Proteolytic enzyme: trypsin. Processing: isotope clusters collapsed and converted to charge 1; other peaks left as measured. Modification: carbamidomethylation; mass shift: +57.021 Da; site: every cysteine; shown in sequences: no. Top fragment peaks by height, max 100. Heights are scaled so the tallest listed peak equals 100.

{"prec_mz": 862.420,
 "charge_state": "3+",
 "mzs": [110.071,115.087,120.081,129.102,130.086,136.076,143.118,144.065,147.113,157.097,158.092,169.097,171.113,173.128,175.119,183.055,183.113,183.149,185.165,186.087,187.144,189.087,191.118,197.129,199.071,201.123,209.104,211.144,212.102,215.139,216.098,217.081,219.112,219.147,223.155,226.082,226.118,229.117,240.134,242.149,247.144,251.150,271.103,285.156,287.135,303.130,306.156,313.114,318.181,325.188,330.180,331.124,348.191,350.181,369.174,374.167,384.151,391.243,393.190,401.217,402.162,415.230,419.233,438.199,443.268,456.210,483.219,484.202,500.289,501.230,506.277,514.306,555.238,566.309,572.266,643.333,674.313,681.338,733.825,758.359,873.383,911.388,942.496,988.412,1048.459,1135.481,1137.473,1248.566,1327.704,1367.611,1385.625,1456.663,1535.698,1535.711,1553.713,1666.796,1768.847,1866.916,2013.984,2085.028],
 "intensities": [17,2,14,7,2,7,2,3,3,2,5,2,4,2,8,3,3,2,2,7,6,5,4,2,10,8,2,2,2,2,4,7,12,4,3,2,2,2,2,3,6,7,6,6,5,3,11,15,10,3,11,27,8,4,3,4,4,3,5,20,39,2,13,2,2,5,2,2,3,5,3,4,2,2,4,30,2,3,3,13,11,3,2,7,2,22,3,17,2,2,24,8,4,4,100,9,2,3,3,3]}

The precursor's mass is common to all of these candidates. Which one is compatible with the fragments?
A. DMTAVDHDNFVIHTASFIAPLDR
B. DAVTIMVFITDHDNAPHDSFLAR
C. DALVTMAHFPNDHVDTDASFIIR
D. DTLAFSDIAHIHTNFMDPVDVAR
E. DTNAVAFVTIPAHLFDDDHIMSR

Candidate E. b and y ions matched: 2 for A, 2 for B, 1 for C, 2 for D and 21 for E.

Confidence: 99%
Fragment annotation: 110.071 [imm H] | 120.081 [imm F] | 143.118 [int(AV-CO)] | 158.092 [y1-NH3] | 169.097 [int(PA)] | 171.113 [int(AV)] | 173.128 [int(VT-CO)] | 175.119 [y1] | 183.113 [int(VT-H2O)] | 183.149 [int(IP-CO)] | 186.087 [int(NA)] | 187.144 [int(TI-CO)] | 189.087 [a2] | 191.118 [int(AF-CO)] | 197.129 [int(TI-H2O)] | 199.071 [b2-H2O] | 201.123 [int(VT)] | 209.104 [int(AH)] | 211.144 [int(IP)] | 215.139 [int(TI)] | 216.098 [int(TN)] | 217.081 [b2] | 219.112 [int(AF)] | 219.147 [int(FV-CO)] | 223.155 [int(HL-CO)] | 242.149 [int(AVA)] | 247.144 [int(FV)] | 251.150 [int(HL)] | 285.156 [int(NAV)] | 287.135 [int(TNA)] | 303.130 [a3] | 306.156 [int(PAH)] | 313.114 [b3-H2O] | 318.181 [int(VAF)] | 330.180 [int(FVT-H2O)] | 331.124 [b3] | 348.191 [int(FVT)] | 374.167 [a4] | 384.151 [b4-H2O] | 393.190 [y3] | 402.162 [b4] | 483.219 [b5-H2O] | 484.202 [b5-NH3] | 501.230 [b5] | 506.277 [y4] | 555.238 [b6-NH3] | 566.309 [int(PAHLF)] | 572.266 [b6] | 643.333 [y5] | 681.338 [int(PAHLFD)] | 758.359 [y6] | 873.383 [y7] | 988.412 [y8] | 1135.481 [y9] | 1248.566 [y10] | 1367.611 [y11-H2O] | 1385.625 [y11] | 1456.663 [y12] | 1535.711 [y13-H2O] | 1553.713 [y13] | 1666.796 [y14] | 1866.916 [y16] | 2013.984 [y17] | 2085.028 [y18]